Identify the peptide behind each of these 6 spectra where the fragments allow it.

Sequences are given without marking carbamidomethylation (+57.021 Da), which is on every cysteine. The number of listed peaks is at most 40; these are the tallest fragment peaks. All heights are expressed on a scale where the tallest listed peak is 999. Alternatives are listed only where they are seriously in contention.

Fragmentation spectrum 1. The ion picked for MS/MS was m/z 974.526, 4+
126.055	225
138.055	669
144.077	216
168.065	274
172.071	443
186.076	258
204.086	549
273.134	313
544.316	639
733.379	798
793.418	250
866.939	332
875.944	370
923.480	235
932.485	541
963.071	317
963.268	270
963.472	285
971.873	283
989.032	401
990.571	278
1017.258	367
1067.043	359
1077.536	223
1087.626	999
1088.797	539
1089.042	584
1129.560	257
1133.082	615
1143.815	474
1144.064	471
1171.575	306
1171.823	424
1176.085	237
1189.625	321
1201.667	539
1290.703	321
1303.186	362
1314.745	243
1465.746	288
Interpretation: no confident match
Measured neutral mass: 3894.075 Da

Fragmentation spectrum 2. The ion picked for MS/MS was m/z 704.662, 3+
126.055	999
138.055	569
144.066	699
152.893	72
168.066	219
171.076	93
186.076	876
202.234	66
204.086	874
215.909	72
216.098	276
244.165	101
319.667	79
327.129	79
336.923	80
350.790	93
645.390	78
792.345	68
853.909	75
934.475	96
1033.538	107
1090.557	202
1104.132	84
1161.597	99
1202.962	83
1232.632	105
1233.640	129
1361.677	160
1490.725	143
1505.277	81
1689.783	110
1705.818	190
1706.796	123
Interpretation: NTEEAAGVCETTAKPK, carrying O-linked sugar of composition HexNAc2 (+406.159 Da) at an undetermined site, 90%
Measured neutral mass: 2110.964 Da
Fragment assignments: {"186.076": "oxonium HexNAc-H2O", "204.086": "oxonium HexNAc", "144.066": "oxonium HexNAc fragment", "138.055": "oxonium HexNAc fragment", "216.098": "b2", "168.066": "oxonium HexNAc-2H2O", "1090.557": "y10", "1705.818": "Y0", "1361.677": "y13", "1490.725": "y14", "1233.640": "y12 13C", "1033.538": "y9", "1232.632": "y12", "244.165": "y2", "1161.597": "y11", "934.475": "y8", "327.129": "b3-H2O", "645.390": "y6"}

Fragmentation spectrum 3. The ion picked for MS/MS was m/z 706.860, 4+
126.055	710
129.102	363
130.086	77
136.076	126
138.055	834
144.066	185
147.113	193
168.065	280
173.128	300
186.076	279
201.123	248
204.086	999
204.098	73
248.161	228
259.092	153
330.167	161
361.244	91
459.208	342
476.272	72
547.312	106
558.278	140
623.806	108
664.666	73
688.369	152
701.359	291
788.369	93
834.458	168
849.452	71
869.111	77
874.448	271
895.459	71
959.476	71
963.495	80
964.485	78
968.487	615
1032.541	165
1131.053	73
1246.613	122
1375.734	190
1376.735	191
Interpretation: SLEEVKPPDNHPTTLESSLADITK, carrying O-linked sugar of composition HexNAc1 (+203.079 Da) at an undetermined site, 90%
Measured neutral mass: 2823.411 Da
Fragment assignments: {"204.086": "oxonium HexNAc", "138.055": "oxonium HexNAc fragment", "968.487": "y18²⁺", "129.102": "y1-H2O", "459.208": "b4", "173.128": "a2", "168.065": "oxonium HexNAc-2H2O", "186.076": "oxonium HexNAc-H2O", "874.448": "Y0³⁺", "201.123": "b2", "248.161": "y2", "147.113": "y1", "1376.735": "y13 13C", "1375.734": "y13", "144.066": "oxonium HexNAc fragment", "834.458": "y8", "1032.541": "y19²⁺", "330.167": "b3", "259.092": "int. EE", "688.369": "y13²⁺", "558.278": "b5", "1246.613": "b11", "623.806": "b11²⁺", "547.312": "y5", "361.244": "y3", "963.495": "y9", "130.086": "y1-NH3", "1131.053": "b21²⁺", "476.272": "y4", "959.476": "y18-H2O²⁺"}

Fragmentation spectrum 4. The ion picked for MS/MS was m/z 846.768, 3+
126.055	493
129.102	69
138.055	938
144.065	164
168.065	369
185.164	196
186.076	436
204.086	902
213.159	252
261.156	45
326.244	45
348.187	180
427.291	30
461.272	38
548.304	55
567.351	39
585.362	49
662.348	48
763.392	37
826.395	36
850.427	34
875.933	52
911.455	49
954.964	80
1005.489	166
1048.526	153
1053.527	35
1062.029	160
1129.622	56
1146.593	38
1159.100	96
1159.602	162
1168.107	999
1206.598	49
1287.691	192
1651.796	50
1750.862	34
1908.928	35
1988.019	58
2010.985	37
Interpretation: VIITSAVSSRDGTPTSTNSISNK with O-linked sugar of composition HexNAc1 (+203.079 Da) (unlocalised), 90%
Measured neutral mass: 2537.282 Da
Fragment assignments: {"1168.107": "Y0²⁺", "138.055": "oxonium HexNAc fragment", "204.086": "oxonium HexNAc", "186.076": "oxonium HexNAc-H2O", "168.065": "oxonium HexNAc-2H2O", "213.159": "b2", "185.164": "a2", "1287.691": "b13", "348.187": "y3", "1005.489": "y20²⁺", "144.065": "oxonium HexNAc fragment", "1062.029": "y21²⁺", "1048.526": "y10", "954.964": "y19²⁺", "129.102": "y1-H2O", "1988.019": "b20", "1129.622": "b11", "548.304": "y5", "875.933": "y17²⁺", "1651.796": "y16", "1206.598": "y12", "911.455": "y18²⁺", "585.362": "b6", "662.348": "y6", "326.244": "b3", "261.156": "y2", "567.351": "b6-H2O", "461.272": "y4", "763.392": "y7", "826.395": "y16²⁺", "1053.527": "y21-NH3²⁺", "1908.928": "y19", "850.427": "y8", "1750.862": "y17", "427.291": "b4"}

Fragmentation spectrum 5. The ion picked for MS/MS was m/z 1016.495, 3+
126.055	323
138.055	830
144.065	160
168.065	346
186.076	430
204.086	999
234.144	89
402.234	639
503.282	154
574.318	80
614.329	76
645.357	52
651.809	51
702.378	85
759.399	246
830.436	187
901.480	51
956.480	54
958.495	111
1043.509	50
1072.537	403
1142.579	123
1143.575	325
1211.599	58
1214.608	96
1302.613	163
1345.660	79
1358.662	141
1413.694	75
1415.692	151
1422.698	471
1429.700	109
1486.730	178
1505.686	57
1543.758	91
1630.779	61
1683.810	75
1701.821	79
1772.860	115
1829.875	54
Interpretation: RAPTSTPSSASVCIAGSAAGGGAAGGAATPASK plus O-linked sugar of composition HexNAc1 (+203.079 Da), site not determined, 90%
Measured neutral mass: 3046.463 Da
Fragment assignments: {"204.086": "oxonium HexNAc", "138.055": "oxonium HexNAc fragment", "402.234": "y4", "1422.698": "Y0²⁺", "186.076": "oxonium HexNAc-H2O", "1072.537": "y14", "168.065": "oxonium HexNAc-2H2O", "1143.575": "y15", "759.399": "y9", "830.436": "y10", "1486.730": "b15", "1302.613": "b13", "144.065": "oxonium HexNAc fragment", "503.282": "y5", "1415.692": "b14", "1358.662": "y18", "1142.579": "b12", "1772.860": "b19", "958.495": "y12", "1429.700": "y19", "1214.608": "y16", "1543.758": "b16", "234.144": "y2", "702.378": "y8", "574.318": "y6", "1701.821": "b18", "614.329": "b6", "1683.810": "b18-H2O", "1630.779": "b17", "1829.875": "b20", "956.480": "b10", "645.357": "y7", "901.480": "y11", "651.809": "b13²⁺", "1043.509": "b11"}

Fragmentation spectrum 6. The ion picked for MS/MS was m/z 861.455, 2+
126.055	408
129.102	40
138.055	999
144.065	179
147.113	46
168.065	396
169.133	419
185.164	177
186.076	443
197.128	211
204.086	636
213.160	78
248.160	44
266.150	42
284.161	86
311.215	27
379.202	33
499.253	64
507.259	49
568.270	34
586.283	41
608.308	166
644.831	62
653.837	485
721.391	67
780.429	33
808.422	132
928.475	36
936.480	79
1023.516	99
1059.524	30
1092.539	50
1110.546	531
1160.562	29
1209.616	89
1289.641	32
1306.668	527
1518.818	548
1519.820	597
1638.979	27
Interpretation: LVPVSSQSITQMTK, carrying O-linked sugar of composition HexNAc1 (+203.079 Da) at an undetermined site, 90%
Measured neutral mass: 1720.895 Da
Fragment assignments: {"138.055": "oxonium HexNAc fragment", "204.086": "oxonium HexNAc", "1519.820": "Y0 13C", "1518.818": "Y0", "1110.546": "y10", "1306.668": "y12", "653.837": "y12²⁺", "186.076": "oxonium HexNAc-H2O", "169.133": "int. VP-CO", "168.065": "oxonium HexNAc-2H2O", "197.128": "int. VP", "144.065": "oxonium HexNAc fragment", "185.164": "a2", "608.308": "y5", "808.422": "y7", "1023.516": "y9", "1209.616": "y11", "284.161": "int. PVS", "936.480": "y8", "213.160": "b2", "721.391": "y6", "499.253": "int. PVSSQ", "644.831": "y12-H2O²⁺", "1092.539": "y10-H2O", "507.259": "y4", "147.113": "y1", "248.160": "y2", "266.150": "int. PVS-H2O", "586.283": "int. PVSSQS", "129.102": "y1-H2O", "780.429": "b8-H2O", "379.202": "y3", "1289.641": "y12-NH3"}

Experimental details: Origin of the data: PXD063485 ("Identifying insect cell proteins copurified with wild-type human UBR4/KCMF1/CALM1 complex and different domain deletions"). Sample species: Trichoplusia ni. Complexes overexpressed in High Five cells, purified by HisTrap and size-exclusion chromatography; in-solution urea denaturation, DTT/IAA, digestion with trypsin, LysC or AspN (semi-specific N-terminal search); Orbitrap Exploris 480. Sample details: strain: High Five cells; material: purified recombinant human UBR4/KCMF1/CALM1 complex with copurified insect proteins; extract: HisTrap affinity and size-exclusion purification. Digestion was done with trypsin. Instrument: Orbitrap Exploris 480 (fragmentation by HCD).